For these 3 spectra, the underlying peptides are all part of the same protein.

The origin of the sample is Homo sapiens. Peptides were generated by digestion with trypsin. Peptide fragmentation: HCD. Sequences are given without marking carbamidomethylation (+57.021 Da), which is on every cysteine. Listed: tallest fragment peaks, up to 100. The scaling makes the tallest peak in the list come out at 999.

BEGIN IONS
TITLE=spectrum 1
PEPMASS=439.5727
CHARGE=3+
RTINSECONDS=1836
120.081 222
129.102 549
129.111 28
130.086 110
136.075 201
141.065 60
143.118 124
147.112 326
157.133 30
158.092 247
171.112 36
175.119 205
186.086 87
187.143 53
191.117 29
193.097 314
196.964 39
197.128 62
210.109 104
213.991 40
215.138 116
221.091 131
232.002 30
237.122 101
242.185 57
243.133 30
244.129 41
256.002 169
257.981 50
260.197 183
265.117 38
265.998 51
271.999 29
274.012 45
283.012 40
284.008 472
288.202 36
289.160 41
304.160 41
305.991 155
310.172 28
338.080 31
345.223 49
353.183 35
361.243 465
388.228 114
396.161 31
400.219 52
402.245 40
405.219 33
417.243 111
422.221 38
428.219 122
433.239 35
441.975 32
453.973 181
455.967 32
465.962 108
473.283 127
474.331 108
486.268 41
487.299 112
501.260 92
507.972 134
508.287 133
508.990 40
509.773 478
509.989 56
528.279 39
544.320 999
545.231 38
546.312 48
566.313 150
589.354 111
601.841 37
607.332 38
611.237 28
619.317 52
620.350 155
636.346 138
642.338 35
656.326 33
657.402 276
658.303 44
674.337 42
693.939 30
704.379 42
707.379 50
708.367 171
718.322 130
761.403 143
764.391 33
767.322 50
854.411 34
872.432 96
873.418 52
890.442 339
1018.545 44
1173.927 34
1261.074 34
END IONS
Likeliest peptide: NAIKEGDN[+0.9840]ITLK
P(correct): 99%
Other candidates: none
Fragment matches: 129.102 [y1-H2O+] | 130.086 [y1-NH3+] | 147.112 [y1+] | 158.092 [a2+] | 186.086 [b2+] | 242.185 [y2-H2O+] | 260.197 [y2+] | 361.243 [y3+] | 474.331 [y4+] | 501.260 [y9-NH3++] | 509.773 [y9++] | 566.313 [y10++] | 589.354 [y5+] | 601.841 [y11++] | 704.379 [y6+] | 761.403 [y7+] | 872.432 [y8-H2O+] | 873.418 [y8-NH3+] | 890.442 [y8+] | 1018.545 [y9+]

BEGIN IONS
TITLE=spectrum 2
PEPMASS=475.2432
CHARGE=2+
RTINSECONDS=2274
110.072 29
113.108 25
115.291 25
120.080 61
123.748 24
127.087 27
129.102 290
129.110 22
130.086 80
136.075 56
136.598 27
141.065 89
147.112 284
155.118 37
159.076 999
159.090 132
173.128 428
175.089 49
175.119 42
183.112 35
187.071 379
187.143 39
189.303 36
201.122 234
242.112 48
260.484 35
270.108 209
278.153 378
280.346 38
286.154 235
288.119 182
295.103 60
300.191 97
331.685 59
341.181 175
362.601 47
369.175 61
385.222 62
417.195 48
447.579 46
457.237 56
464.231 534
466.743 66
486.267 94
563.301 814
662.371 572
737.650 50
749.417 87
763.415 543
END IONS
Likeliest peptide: N[+0.9840]ATVVWMK
P(correct): 99%
Other candidates: none
Fragment matches: 129.102 [y1-H2O+] | 130.086 [y1-NH3+] | 147.112 [y1+] | 159.076 [a2+] | 159.090 [imm(W)] | 173.128 [int(TV-CO)] | 183.112 [int(TV-H2O)] | 187.071 [b2+] | 201.122 [int(TV)] | 270.108 [b3-H2O+] | 278.153 [y2+] | 286.154 [int(VW)] | 288.119 [b3+] | 300.191 [int(TVV)] | 331.685 [y5++] | 369.175 [b4-H2O+] | 385.222 [int(VVW)] | 417.195 [int(VWM)] | 464.231 [y3+] | 486.267 [int(TVVW)] | 563.301 [y4+] | 662.371 [y5+] | 763.415 [y6+]

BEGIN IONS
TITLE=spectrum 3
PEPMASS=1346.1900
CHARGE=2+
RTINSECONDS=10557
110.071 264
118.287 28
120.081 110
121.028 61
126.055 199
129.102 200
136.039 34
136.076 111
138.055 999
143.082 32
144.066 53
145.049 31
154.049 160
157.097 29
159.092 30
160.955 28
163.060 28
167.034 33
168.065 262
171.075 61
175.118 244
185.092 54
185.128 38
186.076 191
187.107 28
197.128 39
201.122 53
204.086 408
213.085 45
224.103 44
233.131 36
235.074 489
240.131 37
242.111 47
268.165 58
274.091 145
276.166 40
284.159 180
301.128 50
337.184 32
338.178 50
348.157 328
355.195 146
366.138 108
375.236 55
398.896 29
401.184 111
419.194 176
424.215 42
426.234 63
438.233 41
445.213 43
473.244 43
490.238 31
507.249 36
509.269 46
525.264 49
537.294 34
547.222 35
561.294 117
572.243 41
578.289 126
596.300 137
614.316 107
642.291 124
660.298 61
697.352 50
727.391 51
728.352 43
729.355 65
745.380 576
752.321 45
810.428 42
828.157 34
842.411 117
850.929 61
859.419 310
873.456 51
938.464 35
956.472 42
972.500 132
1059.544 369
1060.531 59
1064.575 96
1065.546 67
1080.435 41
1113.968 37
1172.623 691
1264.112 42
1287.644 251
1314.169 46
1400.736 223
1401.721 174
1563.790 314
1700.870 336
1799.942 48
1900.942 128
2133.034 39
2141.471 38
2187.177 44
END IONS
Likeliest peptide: SM[+15.9949]IASTAITVHYLDLSLNPSGEVTR
P(correct): 99%
Other candidates: none
Fragment matches: 110.071 [imm(H)] | 136.076 [imm(Y)] | 157.097 [int(PS-CO)] | 171.075 [b2-CH4SO+] | 175.118 [y1+] | 185.092 [int(PS)] | 185.128 [int(IA)] | 201.122 [int(TV)] | 224.103 [int(PSG-H2O)] | 235.074 [b2+] | 242.111 [int(PSG)] | 276.166 [y2+] | 284.159 [b3-CH4SO+] | 301.128 [int(HY)] | 338.178 [int(TVH)] | 348.157 [b3+] | 355.195 [b4-CH4SO+] | 375.236 [y3+] | 401.184 [b4-H2O+] | 419.194 [b4+] | 561.294 [y5+] | 614.316 [b7-CH4SO+] | 660.298 [b7-H2O+] | 727.391 [b8-CH4SO+] | 728.352 [y7-NH3+] | 745.380 [y7+] | 842.411 [y8-NH3+] | 850.929 [y15++] | 859.419 [y8+] | 972.500 [y9+] | 1059.544 [y10+] | 1064.575 [b11-CH4SO+] | 1172.623 [y11+] | 1287.644 [y12+] | 1400.736 [y13+] | 1563.790 [y14+] | 1700.870 [y15+] | 1799.942 [y16+] | 1900.942 [y17+]

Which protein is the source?
CD166 antigen (ALCAM, Q13740).

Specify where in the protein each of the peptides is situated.
NAIKEGDNITLK (258-269), SMIASTAITVHYLDLSLNPSGEVTR (320-344), NATVVWMK (361-368).

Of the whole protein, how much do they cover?
45 out of 583 residues (8%).